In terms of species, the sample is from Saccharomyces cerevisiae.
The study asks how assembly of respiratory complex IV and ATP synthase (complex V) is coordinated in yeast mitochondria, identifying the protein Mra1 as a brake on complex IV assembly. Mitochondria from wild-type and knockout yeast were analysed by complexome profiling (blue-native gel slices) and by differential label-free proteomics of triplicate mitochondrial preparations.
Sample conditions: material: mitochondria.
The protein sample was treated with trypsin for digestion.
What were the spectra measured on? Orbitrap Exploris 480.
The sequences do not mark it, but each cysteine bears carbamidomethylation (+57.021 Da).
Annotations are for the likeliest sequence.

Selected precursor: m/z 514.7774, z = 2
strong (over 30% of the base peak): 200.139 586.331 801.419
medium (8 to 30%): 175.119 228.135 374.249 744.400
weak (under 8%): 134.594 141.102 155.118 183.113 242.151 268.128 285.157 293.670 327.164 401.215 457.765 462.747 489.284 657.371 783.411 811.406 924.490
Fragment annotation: 175.12 y1 | 200.14 a2 | 228.14 b2 | 268.13 b3-NH3 | 285.16 b3 | 293.67 y5++ | 374.25 y3 | 401.22 y8++ | 457.77 y9++ | 489.28 y4 | 586.33 y5 | 657.37 y6 | 744.40 y7 | 783.41 y8-H2O | 801.42 y8
Candidates, best first:
  NIGSAPN(+0.98)AKR - 0.99
Mass error: -0.8 ppm
Matched intensity: 89%
Backbone bonds with an ion: 8 of 9
Source protein: ATP synthase subunit f, mitochondrial (ATP17, Q06405)
Precursor neutral mass: 1027.540 Da
Order not shown by the fragments: A8-K9